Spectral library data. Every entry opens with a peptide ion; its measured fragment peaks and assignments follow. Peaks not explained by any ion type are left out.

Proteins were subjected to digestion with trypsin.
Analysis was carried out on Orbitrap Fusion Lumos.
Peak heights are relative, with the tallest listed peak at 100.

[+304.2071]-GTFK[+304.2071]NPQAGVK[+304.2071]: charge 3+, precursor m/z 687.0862
305.214 32 whole tag
451.320 92 y1
452.285 17 y6++
463.285 12 b2
521.830 34 b4++
550.387 29 y2
578.852 83 b5++
607.409 73 y3
678.447 82 y4
681.414 43 precursor-NH3+++
691.410 44 b7++
726.929 29 b8++
755.437 21 b9++
804.972 16 b10++
849.512 11 y10++
903.556 100 y6
1000.577 12 y7-NH3
1017.601 22 y7
1156.690 27 b5
Estimated confidence: 99%

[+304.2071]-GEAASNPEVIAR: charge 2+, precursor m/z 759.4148
175.118 41 y1
229.128 10 y2-NH3
246.155 8 y2
305.214 8 whole tag
326.170 19 int. PEV
342.213 7 y3-NH3
359.240 11 y3
362.236 13 b1
439.254 8 int. PEVI
458.307 53 y4
463.283 10 a2
491.278 30 b2
534.320 6 a3
562.315 26 b3
605.356 5 a4
633.351 33 b4
667.374 12 y6-NH3
684.402 41 y6
702.372 7 b5-H2O
720.383 22 b5
750.408 19 precursor-H2O++
781.418 13 y7-NH3
798.446 14 y7
806.431 6 a6
816.416 12 b6-H2O
834.426 100 b6
885.476 22 y8
956.514 22 y9
1027.549 61 y10
1032.523 6 a8
1060.520 34 b8
1156.594 17 y11
1159.588 23 b9
1272.665 8 b10
Estimated confidence: 99%

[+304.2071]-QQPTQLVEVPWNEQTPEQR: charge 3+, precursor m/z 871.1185
229.118 7 int. VE
256.144 13 int. PW-CO
284.138 13 int. PW
303.177 16 y2
309.155 11 int. QPT-H2O
327.166 18 int. QPT
398.182 10 int. PWN
433.274 21 b1
440.251 7 int. PTQL
527.224 8 int. PWNE
529.272 35 y4
561.332 100 b2
630.318 12 y5
634.291 6 y10-NH3++
642.801 18 y10++
655.284 10 int. PWNEQ
668.357 6 int. PTQLVE
741.424 8 b4-H2O
756.324 5 int. PWNEQT
758.379 10 y6
759.435 20 b4
869.478 5 b5-H2O
887.498 48 b5
1000.572 29 b6
1001.459 17 y8
1099.644 12 b7
1187.542 11 y9
1228.682 20 b8
1267.578 11 y10-NH3
1284.593 97 y10
1327.741 7 b9
1383.668 12 y11
1512.701 11 y12
1513.715 11 y12 iso1
Estimated confidence: 99%

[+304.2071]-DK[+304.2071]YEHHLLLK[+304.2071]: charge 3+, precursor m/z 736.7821
305.214 31 whole tag
392.246 14 a1
420.242 19 b1
451.320 66 y1
464.318 12 y5++
532.848 10 y6++
564.404 58 y2
572.827 19 b4++
641.358 81 b5++
677.488 66 y3
709.887 100 b6++
766.427 54 b7++
790.570 62 y4
822.970 36 b8++
879.510 21 b9++
895.050 17 y9++
927.631 29 y5
1144.660 28 b4
1281.712 28 b5
Estimated confidence: 99%

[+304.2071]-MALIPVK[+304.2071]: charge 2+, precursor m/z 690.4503
305.214 15 whole tag
408.261 5 a1
436.256 22 b1
451.321 34 y1
479.298 4 a2
507.292 33 b2
550.391 4 y2
592.383 7 a3
620.377 69 b3
647.442 100 y3
705.468 7 a4
733.461 63 b4
760.525 12 y4
873.614 3 y5
929.582 4 b6
944.644 5 y6
Estimated confidence: 99%

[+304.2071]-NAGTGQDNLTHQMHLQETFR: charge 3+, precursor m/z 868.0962
419.258 33 b1
648.364 34 b4
680.336 37 y5
705.390 83 b5
771.386 41 b12++
793.416 52 y6
836.904 42 b13++
862.091 31 precursor-H2O+++
930.479 83 y7
948.461 30 b7
1061.527 56 y8
1189.585 100 y9
1427.695 50 y11
Estimated confidence: 99%